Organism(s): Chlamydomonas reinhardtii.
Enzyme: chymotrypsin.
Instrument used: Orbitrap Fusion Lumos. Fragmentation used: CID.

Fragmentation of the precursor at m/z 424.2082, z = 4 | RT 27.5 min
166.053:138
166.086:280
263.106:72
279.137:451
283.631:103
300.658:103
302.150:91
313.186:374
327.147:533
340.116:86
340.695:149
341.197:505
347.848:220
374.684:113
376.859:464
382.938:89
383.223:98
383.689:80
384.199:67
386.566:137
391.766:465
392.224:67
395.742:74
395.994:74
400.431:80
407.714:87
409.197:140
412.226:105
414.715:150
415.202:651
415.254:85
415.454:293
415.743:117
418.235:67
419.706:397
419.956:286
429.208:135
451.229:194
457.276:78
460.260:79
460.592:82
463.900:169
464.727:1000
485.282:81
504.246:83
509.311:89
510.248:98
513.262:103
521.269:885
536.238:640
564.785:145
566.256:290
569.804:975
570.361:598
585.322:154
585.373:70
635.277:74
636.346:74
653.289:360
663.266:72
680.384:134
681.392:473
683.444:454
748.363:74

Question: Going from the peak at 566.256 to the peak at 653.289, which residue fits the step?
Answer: The residue mass of serine (S) is 87.032, which matches the gap of 87.033.

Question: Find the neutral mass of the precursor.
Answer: The neutral mass is 1692.804 Da, from (m/z − 1.00728) × 4.

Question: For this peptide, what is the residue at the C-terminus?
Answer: F, phenylalanine.

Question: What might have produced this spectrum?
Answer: ARKEDADAALSDERF (0.99)

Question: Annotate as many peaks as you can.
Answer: 166.09 (y_1) | 451.23 (y_3) | 566.26 (y_4) | 283.63 (y_4++) | 653.29 (y_5) | 327.15 (y_5++) | 383.69 (y_6++) | 485.28 (b_4) | 300.66 (b_5++) | 429.21 (b_8++) | 464.73 (b_9++) | 521.27 (b_10++) | 347.85 (b_10+++) | 564.79 (b_11++) | 376.86 (b_11+++) | 415.20 (b_12+++) | 510.25 (b_14+++) | 635.28 (y_5-H2O) | 748.36 (y_6-H2O) | 374.68 (y_6-H2O++) | 419.71 (p-H2O++++) | 419.96 (p-NH3++++)

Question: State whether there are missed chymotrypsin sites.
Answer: Missed cleavage count: 1; located after L10.

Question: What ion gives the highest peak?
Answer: m/z 464.727: b_9++, the first 9 residues (ARKEDADAA), charge 2+.